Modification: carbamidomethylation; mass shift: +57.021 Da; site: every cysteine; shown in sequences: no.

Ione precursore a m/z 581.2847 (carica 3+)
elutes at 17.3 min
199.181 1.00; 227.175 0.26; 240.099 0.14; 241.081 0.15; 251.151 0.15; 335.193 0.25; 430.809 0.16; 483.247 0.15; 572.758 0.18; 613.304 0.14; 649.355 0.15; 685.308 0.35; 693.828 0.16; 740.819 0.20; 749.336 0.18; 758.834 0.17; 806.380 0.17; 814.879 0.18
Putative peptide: LLEQNNDEHNSLSTK
Reliability: strong
Chemical formula: C71H116N22O29
Mass error: +2.5 ppm
Intensity explained: 70%
Backbone bonds with an ion: 6 of 14
Measured neutral mass: 1740.832 Da
Stretches of unproven order: Q4-N5, N6-H9, N10-L12, S13-K15
Identified fragments: a2 = 199.18 | b2 = 227.18 | y3 = 335.19 | y10++ = 572.76 | y6 = 649.36 | y12-NH3++ = 685.31 | y12++ = 693.83 | y13-H2O++ = 749.34 | y14-NH3++ = 806.38 | y14++ = 814.88

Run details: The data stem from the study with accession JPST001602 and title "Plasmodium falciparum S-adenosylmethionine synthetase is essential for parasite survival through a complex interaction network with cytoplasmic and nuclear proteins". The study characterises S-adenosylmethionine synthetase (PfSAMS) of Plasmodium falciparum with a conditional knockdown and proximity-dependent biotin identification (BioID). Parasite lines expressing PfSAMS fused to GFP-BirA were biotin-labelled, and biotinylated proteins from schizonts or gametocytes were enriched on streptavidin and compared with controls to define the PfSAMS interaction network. Conditions of this sample: organism: Plasmodium falciparum; strain: NF54; extract: streptavidin pull-down of biotinylated proteins; method: nanoLC-MS/MS Orbitrap Exploris 480 DDA positive mode. Digestion protease: trypsin. The experiment used HCD for fragmentation.